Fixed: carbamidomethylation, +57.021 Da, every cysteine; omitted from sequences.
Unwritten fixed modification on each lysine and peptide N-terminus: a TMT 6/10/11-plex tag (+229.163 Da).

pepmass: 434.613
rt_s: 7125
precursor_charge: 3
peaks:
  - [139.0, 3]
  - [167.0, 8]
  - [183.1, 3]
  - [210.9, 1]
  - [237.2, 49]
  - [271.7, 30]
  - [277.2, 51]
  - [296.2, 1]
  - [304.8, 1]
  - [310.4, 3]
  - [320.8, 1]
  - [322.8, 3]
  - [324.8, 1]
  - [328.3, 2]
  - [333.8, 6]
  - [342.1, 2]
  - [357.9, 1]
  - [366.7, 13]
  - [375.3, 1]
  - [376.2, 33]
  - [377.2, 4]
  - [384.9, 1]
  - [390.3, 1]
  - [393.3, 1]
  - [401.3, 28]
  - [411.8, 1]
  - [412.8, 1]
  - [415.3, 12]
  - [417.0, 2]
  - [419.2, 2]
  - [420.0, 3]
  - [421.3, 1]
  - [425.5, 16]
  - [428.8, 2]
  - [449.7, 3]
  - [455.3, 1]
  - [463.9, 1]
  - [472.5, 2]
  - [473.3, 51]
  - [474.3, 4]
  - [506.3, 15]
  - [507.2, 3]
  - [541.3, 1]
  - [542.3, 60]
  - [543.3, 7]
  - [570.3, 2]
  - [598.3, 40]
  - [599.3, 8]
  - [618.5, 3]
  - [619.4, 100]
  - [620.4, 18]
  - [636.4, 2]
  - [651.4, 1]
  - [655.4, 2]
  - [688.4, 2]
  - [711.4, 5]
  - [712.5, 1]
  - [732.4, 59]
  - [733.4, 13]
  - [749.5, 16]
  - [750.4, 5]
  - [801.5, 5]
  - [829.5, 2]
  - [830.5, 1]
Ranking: {"ELFIPPK": 0.98}
Mods: only the fixed ones; Share of listed intensity explained: 50%; Cleavages seen: 4 of 6; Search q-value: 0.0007; Taxon: Homo sapiens; Peptide ends: one end was not made by the enzyme; Order not fixed by the main ion series: E1-F3
Ions assigned: y1 +K 376.2, y2 +P 473.3, y2++ 237.2, b3 +ELF 619.4, b4 +I 732.4, b4++ 366.7, b5 +P 829.5, b5++ 415.3, parent-H2O+++ 428.8, y1 isotope 377.2, y2 isotope 474.3, b3 isotope 620.4, b4 isotope 733.4

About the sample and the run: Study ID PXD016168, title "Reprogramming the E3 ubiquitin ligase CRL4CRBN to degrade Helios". Sample species: Homo sapiens. Experimental condition: run type: fraction series; strain: Jurkat; material: cells; health: T-cell acute lymphoblastic leukemia cell line; time: 4 hours; tmt channels: vehicle (DMSO) x3, ALV1 1 µM, ALV2 1 µM; fraction: 6. The digestion used trypsin. The instrument in this experiment was Orbitrap Fusion Lumos; ions were fragmented by CID. Low-resolution MS/MS; allow 0.5 m/z on fragment masses.